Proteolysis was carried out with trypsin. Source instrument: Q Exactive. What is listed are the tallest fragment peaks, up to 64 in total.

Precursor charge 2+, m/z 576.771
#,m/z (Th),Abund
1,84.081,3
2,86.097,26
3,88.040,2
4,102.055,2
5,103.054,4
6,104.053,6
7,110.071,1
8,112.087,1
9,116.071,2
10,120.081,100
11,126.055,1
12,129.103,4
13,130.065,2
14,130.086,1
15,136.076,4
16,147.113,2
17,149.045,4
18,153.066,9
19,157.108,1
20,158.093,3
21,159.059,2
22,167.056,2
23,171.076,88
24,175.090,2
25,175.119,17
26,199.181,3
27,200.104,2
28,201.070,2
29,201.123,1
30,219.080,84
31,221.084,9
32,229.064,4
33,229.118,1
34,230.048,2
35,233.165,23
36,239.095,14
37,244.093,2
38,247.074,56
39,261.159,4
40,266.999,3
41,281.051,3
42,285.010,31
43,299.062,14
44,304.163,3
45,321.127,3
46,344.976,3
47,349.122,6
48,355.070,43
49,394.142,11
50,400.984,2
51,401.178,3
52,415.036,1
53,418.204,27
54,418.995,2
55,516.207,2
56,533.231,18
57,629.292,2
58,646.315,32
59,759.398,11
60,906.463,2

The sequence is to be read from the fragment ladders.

For the precursor at m/z 576.771 in charge state 2+, the neutral mass is 1151.527 Da.

The y series goes from the C-terminus, and its starting value is water plus a proton (19.018):
y1 175.119: +156.101 = R
y2 304.163: +129.044 = E
y3 418.204: +114.041 = N
y4 533.231: +115.027 = D
y5 646.315: +113.084 = L/I
y6 759.398: +113.083 = L/I
y7 906.463: +147.065 = F
MH+ - last y ion: 246.07 = tentatively D + M, order unknown

The b-ion series, read from the N-terminus, with a start of 1.007 (one proton):
b2 247.074: +246.067 = tentatively D + M, order unknown
b3 394.142: +147.068 = F

Combined: <246.067>FLLDNER. These steps give only the mass of each gap. L = Leu or Ile.

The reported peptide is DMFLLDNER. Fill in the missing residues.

- DM: calculated 246.067, observed 246.067
Calculated mass 1151.528 Da; observed 1151.527 Da.

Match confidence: near certain, 99%
Annotated peaks: imm(F) at 120.081 | a2 at 219.080 | b2 at 247.074 | y5 at 646.315 | y3 at 418.204 | imm(L/I) at 86.097 | int(FL-CO) at 233.165 | y4 at 533.231 | y1 at 175.119 | y6 at 759.398 | b3 at 394.142 | imm(M) at 104.053 | int(FL) at 261.159 | b2-H2O at 229.064 | y3-NH3 at 401.178 | y2 at 304.163 | y1-NH3 at 158.093 | a1 at 88.040 | y7 at 906.463 | y4-NH3 at 516.207 | int(NE) at 244.093 | imm(E) at 102.055 | y5-NH3 at 629.292 | imm(R-NH3) at 112.087 | int(LD) at 229.118 | int(LD-CO) at 201.123 | y1-H2O at 157.108